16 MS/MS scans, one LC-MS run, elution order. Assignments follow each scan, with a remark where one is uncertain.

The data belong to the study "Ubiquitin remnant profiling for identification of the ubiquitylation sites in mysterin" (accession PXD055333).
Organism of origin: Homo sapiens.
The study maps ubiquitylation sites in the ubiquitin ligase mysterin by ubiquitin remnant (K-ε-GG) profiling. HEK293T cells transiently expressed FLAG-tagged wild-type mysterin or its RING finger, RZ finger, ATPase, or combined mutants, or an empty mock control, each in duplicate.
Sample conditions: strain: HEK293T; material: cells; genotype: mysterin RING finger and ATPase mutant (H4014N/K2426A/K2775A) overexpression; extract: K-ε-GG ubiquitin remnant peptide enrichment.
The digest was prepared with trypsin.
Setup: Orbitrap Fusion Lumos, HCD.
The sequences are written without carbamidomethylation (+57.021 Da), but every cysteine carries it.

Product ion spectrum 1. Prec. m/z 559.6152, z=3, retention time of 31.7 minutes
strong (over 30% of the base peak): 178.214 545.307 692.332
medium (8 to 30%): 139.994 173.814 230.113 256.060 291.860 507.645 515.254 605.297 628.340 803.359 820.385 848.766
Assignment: K(gg)GSQITQQSTNQSR [90%]
Peak assignments: 692.332 (y6), 515.254 (b4), 820.385 (y7), 605.297 (y5), 628.340 (b5), 803.359 (y7-NH3)

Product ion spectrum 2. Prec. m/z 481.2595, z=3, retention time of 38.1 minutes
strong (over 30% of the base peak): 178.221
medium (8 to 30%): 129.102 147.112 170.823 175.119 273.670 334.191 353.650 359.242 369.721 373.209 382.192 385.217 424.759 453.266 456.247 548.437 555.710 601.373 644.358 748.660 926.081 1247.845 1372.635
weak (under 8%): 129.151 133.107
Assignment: K(gg)AASQPTSLAPEK [90%]
Peak assignments: 373.209 (y3), 644.358 (y6), 385.217 (b3), 147.112 (y1), 129.102 (y1-H2O)

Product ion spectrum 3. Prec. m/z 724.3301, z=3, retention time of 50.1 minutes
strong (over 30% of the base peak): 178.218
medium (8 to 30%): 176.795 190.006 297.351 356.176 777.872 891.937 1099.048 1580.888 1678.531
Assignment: EMQDLSEFCSDK(gg)PKSGAK [30%]; EMQDLSEFCSDKPK(gg)SGAK [25%]; EMQDLSEFCSDKPKSGAK(gg) [10%]; anything else [35%]
Localization is not certain.
Peak assignments, taking the likeliest candidate: 777.872 (y13²⁺), 891.937 (y15²⁺)

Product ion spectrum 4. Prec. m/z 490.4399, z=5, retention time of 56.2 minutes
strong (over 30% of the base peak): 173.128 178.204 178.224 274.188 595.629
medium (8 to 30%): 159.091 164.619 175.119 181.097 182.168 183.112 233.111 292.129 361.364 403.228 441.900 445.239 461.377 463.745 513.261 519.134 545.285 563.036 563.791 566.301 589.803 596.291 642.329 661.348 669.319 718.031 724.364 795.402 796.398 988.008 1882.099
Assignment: YQVSWSLDHK(gg)SAHAGTYEVR [90%]
Peak assignments: 274.188 (y2), 595.629 (y15³⁺), 159.091 (Imm-W), 292.129 (b2), 796.398 (y7 M+1), 795.402 (y7), 724.364 (y6), 403.228 (y3), 175.119 (y1), 566.301 (y4)

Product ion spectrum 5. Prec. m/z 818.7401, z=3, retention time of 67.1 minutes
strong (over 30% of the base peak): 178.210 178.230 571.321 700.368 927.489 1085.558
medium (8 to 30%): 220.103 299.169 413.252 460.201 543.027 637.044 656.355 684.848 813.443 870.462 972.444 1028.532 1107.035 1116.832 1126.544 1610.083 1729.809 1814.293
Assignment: GCK(gg)GLGLGTEGPQGTGGLEPDLAR [90%]
Peak assignments: 927.489 (y9), 1085.558 (y11), 571.321 (y5), 700.368 (y6), 1028.532 (y10), 870.462 (y8), 813.443 (y7), 1126.544 (b11-H2O), 413.252 (internal K(gg)GL), 460.201 (b3)

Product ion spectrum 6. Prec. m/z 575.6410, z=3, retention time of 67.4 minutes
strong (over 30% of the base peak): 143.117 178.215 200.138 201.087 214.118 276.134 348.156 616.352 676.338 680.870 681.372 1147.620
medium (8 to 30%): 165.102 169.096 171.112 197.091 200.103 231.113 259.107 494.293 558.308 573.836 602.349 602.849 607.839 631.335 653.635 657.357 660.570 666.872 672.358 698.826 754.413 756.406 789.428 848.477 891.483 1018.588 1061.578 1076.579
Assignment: NVNAGGHKLGLGLEFQA [90%]
Peak assignments: 681.372 (b14²⁺ M+1), 214.118 (b2), 201.087 (y2-NH3), 680.870 (b14²⁺), 348.156 (y3-NH3), 616.352 (b13²⁺), 200.103 (y2-H2O), 197.091 (b2-NH3), 1061.578 (b11), 672.358 (b14-NH3²⁺), 891.483 (b9), 754.413 (b15²⁺), 756.406 (y15²⁺), 607.839 (b13-NH3²⁺)

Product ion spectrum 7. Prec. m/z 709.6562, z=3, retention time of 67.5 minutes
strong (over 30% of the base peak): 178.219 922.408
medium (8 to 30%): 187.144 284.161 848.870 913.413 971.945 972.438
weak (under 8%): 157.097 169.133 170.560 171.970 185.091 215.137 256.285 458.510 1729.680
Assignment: SPVFSAMFEHEMEESK(gg)K [55%]; anything else [45%]
Peak assignments: 922.408 (y14²⁺), 848.870 (y13²⁺), 971.945 (y15²⁺), 284.161 (b3), 913.413 (y14-H2O²⁺), 185.091 (b2), 157.097 (a2)

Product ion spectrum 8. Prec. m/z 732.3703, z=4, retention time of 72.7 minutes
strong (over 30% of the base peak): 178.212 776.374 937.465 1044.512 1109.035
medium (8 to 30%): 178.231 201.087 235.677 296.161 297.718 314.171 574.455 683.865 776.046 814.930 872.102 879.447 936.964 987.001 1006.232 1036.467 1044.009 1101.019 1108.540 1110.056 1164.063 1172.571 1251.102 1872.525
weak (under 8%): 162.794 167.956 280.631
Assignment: EALLGVQEDVDEYVKLGHEEQQK(gg)R [45%]; EALLGVQEDVDEYVK(gg)LGHEEQQKR [40%]
Localization is not certain.
Peak assignments, taking the likeliest candidate: 937.465 (b9-H2O), 1044.512 (y16²⁺ M+1), 1109.035 (y17²⁺ M+1), 201.087 (b2), 936.964 (y14²⁺), 683.865 (y10²⁺), 1044.009 (y16²⁺), 1108.540 (y17²⁺), 814.930 (y12²⁺), 879.447 (y13²⁺), 1172.571 (y18²⁺), 314.171 (b3), 296.161 (b3-H2O)

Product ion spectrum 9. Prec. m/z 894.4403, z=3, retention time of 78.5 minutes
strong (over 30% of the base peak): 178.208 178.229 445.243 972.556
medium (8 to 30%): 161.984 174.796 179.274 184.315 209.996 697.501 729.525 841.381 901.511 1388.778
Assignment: YGEDGLAGESVEFQNLATLK(gg)PSNK [60%]; anything else [40%]
Peak assignments: 445.243 (y4), 972.556 (y8), 901.511 (y7)

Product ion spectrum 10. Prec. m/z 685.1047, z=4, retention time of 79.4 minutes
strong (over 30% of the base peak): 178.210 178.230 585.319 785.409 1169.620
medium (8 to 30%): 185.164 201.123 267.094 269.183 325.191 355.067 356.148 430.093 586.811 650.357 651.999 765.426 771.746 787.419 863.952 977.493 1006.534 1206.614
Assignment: LK(gg)AASEAPEEEVSLPWVHLAYQR [60%]; anything else [40%]
Peak assignments: 785.409 (b7), 585.319 (y9²⁺), 1169.620 (y9), 863.952 (y14²⁺), 787.419 (y6), 650.357 (y5), 356.148 (internal PEE)

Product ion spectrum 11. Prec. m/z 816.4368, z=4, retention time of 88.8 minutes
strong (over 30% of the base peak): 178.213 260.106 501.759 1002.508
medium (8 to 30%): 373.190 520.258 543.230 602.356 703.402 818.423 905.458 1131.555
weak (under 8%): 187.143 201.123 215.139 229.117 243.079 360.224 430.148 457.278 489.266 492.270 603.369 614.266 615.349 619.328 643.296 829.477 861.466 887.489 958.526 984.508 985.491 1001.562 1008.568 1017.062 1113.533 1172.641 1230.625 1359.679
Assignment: GGMQIFVKTLTGK(gg)TITLEVEPSDTIENVK [60%]; GGMQIFVK(gg)TLTGKTITLEVEPSDTIENVK [30%]
Localization is not certain.
Peak assignments, taking the likeliest candidate: 1002.508 (y9), 501.759 (y9²⁺), 260.106 (internal MQ), 905.458 (y8), 1131.555 (y10), 373.190 (internal MQI), 703.402 (y6), 818.423 (y7), 602.356 (y5), 520.258 (internal MQIF), 1230.625 (y11), 489.266 (y4), 229.117 (internal EV), 215.139 (internal TL), 187.143 (internal TL-CO), 861.466 (b8), 887.489 (b16-NH3²⁺), 1359.679 (y12), 1017.062 (b18²⁺), 984.508 (y9-H2O), 360.224 (y3), 457.278 (internal K(gg)TI), 985.491 (y9-NH3), 643.296 (internal PSDTIE), 201.123 (internal EV-CO), 1113.533 (y10-H2O)

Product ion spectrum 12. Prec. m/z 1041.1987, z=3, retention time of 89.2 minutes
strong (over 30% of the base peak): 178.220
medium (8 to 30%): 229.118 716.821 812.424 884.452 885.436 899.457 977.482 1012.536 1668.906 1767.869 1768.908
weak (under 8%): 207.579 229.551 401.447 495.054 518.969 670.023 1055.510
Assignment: VELSEQQLQLWPSDVDK(gg)LSPTDNLPR [60%]; anything else [40%]
Peak assignments: 884.452 (y15²⁺), 899.457 (y8), 812.424 (y7), 1767.869 (y15), 1012.536 (y9), 977.482 (y16²⁺), 229.118 (b2), 1055.510 (b17²⁺)

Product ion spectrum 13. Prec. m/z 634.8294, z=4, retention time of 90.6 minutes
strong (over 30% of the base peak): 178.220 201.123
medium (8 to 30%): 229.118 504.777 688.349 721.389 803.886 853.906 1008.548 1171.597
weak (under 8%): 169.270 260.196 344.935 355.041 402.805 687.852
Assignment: DIFVK(gg)LTTMAMYPHVTQADLK [90%]
Peak assignments: 201.123 (a2), 1008.548 (y9), 229.118 (b2), 853.906 (y15²⁺), 504.777 (y9²⁺), 1171.597 (y10), 260.196 (y2)

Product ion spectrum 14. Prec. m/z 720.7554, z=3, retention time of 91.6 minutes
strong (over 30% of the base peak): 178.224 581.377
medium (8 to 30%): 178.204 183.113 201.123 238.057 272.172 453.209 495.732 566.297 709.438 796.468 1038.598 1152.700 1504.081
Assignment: EVGNALLNVVLK(gg)SQPLVPR [90%]
Peak assignments: 581.377 (y5), 272.172 (y2), 201.123 (a2), 796.468 (y7), 1038.598 (y8), 453.209 (b5-H2O), 709.438 (y6), 566.297 (b6-H2O)

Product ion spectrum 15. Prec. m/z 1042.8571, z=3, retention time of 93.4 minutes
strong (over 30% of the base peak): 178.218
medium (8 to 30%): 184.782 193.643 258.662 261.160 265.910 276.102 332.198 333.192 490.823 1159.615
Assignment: IFAVGGQNGLGGLDNVEYYDIK(gg)LNEWK [60%]; anything else [40%]
Peak assignments: 332.198 (b3), 261.160 (b2), 1159.615 (y8), 333.192 (y2)

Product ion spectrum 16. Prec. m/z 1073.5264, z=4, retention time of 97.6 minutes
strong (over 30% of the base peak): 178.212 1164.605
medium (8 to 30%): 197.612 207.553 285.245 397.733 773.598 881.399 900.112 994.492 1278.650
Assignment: DASGQPIFNASAK(gg)HWTNFVITENANDAIGILNNSASFNK [60%]; anything else [40%]
Peak assignments: 1164.605 (y11), 994.492 (y9), 881.399 (y8)